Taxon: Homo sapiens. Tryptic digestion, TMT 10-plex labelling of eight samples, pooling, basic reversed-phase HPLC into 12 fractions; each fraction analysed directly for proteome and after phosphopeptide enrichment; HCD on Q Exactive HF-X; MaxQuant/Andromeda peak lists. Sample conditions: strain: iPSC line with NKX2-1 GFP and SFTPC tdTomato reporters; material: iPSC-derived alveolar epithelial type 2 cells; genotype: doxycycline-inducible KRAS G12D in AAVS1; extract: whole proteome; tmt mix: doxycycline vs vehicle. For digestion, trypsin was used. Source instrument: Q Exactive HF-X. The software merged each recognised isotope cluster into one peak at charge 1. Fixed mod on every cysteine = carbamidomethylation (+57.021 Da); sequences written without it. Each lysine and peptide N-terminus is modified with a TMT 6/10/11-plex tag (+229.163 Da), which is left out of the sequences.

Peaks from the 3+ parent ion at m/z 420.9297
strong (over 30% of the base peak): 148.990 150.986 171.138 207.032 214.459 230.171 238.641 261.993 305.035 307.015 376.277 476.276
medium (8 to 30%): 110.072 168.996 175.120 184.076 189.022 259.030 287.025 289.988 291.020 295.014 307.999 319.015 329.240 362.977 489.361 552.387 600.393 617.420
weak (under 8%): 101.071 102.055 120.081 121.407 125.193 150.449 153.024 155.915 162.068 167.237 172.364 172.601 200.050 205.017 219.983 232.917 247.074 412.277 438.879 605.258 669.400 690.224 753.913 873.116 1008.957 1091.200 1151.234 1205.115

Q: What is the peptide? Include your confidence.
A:
* VM(ox)PAQLK (prob. 99%)

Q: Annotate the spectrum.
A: [(101.071, "immonium Q"), (230.171, "whole tag"), (329.240, "b1"), (376.277, "y1"), (412.277, "b2-CH4SO"), (476.276, "b2"), (489.361, "y2"), (600.393, "y3-NH3"), (617.420, "y3")]

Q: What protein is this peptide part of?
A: 26S proteasome non-ATPase regulatory subunit 1 (PSMD1, Q99460), residues 884 to 890.